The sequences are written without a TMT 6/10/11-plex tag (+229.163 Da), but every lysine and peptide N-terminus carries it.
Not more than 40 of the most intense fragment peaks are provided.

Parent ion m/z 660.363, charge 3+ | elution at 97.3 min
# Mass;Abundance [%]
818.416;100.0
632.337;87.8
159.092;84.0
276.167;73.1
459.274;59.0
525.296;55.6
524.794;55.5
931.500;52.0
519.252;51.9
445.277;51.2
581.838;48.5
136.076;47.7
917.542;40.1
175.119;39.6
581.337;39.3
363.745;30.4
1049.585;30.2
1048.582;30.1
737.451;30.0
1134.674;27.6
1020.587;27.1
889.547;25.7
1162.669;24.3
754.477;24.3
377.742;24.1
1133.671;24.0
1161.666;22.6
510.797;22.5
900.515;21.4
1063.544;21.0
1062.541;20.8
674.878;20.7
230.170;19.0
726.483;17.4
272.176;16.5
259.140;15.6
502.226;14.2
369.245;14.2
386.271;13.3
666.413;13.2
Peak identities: 175.119 = y1, 276.167 = y2, 519.252 = y4, 632.337 = y5, 818.416 = y6, 931.500 = y7, 1062.541 = y8, 386.271 = b1, 754.477 = b5, 377.742 = b5++, 917.542 = b6, 459.274 = b6++, 1048.582 = b7, 524.794 = b7++, 1161.666 = b8, 581.337 = b8++, 259.140 = y2-NH3, 502.226 = y4-NH3, 666.413 = b4-NH3, 737.451 = b5-NH3, 900.515 = b6-NH3, 726.483 = a5, 889.547 = a6, 1020.587 = a7, 1133.671 = a8, 136.076 = imm. Y, 159.092 = imm. W, 230.170 = intact tag, 525.296 = b7++ isotope, 581.838 = b8++ isotope, 1049.585 = b7 isotope, 1063.544 = y8 isotope, 1134.674 = a8 isotope, 1162.669 = b8 isotope
Best hit: RPLSAYMLWLNETR - high, 99%
Mods: only the fixed ones
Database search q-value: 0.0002
Protein match: High mobility group protein Z (HmgZ, Q06943)
Neutral mass: 1978.067 Da
Residues the ladder does not order: P2-A5, N11-E12

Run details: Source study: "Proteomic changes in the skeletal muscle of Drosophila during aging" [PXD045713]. The sample was taken from Drosophila melanogaster. Recorded for this sample: run type: fraction series; strain: w1118; material: thorax (skeletal muscle), male; mixed conditions: age 1 week and 8 weeks; fraction: 15. Proteins were digested with trypsin. For these measurements the instrument was Orbitrap Fusion and fragmentation was done by HCD.